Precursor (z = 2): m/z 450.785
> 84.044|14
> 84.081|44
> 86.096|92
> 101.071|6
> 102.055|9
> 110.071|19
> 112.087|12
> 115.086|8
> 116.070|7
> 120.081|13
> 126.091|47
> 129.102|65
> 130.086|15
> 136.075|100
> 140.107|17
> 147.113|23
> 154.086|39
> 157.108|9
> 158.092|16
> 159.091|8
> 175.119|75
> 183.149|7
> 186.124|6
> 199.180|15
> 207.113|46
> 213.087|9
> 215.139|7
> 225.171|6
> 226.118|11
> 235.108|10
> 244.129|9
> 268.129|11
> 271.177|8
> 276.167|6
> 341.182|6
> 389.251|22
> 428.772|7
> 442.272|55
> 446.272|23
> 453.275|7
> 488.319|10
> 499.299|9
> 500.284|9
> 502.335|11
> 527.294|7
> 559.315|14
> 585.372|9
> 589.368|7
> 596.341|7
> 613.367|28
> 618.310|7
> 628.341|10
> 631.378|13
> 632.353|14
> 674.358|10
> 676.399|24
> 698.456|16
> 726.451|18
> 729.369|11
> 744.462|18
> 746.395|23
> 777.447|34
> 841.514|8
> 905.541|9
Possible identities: no peptide assigned
Neutral mass: 899.555 Da

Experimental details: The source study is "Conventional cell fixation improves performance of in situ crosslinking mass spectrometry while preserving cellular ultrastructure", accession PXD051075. Organisms in this study: Escherichia coli and Homo sapiens. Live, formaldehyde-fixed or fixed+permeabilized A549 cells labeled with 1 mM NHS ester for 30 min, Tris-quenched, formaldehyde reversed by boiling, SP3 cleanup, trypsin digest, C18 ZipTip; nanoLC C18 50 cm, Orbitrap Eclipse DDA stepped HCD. Sample conditions: strain: A549; material: cells; treatment: no fixation; dose: 1 mM labeling reagent; time: 30 min labeling; medium: Ham's F-12K with 10% FBS. Peptides were generated by digestion with trypsin. For these measurements the instrument was Orbitrap Eclipse and fragmentation was done by HCD.